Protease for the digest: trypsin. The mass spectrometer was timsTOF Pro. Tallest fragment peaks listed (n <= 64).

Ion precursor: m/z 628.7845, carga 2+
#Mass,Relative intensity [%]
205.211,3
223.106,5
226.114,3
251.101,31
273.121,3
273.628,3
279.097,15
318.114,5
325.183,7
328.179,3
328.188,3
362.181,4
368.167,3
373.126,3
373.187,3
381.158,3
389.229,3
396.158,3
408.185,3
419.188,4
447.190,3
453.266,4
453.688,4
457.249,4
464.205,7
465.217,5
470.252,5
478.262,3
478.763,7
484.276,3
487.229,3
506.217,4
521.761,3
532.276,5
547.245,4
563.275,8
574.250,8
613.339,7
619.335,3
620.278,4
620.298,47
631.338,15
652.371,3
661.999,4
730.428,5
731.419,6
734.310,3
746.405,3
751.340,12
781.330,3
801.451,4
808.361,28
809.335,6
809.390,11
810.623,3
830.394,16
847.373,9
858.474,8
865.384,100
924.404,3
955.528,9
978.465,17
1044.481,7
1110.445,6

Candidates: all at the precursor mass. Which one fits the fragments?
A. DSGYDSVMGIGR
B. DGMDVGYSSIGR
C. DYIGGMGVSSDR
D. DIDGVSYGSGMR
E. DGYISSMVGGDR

C. Matches (b and y ions) = 0 for A, 0 for B, 9 for C, 0 for D and 1 for E.

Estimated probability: 99%
Interpreted peaks: 251.101 a2, 273.121 y2-17, 279.097 b2, 464.205 y4, 506.217 b5, 563.275 y5, 620.298 y6, 734.310 y7-17, 751.340 y7, 808.361 y8, 847.373 y9-18, 865.384 y9, 978.465 y10